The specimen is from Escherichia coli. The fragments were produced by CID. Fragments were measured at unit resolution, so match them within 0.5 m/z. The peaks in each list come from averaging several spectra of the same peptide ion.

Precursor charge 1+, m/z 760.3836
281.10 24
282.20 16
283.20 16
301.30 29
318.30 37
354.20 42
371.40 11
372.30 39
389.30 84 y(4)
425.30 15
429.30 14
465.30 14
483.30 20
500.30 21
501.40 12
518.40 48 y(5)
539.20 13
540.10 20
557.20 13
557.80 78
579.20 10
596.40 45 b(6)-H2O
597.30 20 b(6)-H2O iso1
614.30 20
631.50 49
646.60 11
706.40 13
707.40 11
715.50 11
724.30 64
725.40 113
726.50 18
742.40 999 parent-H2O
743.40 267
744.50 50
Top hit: ELEANGK
Confidence in the match: near certain
Modifications: none
Formula: C31H53N9O13
Calculated mass: 759.3763 Da
Intensity explained: 53%
Cleavages seen: 2 of 6
Source protein: DNA-directed RNA polymerase subunit beta' (rpoC, P0A8T7)
Position in protein: 1291-1297
Taxon: Escherichia coli
Residues the ladder does not order: E1-L2, A4-K7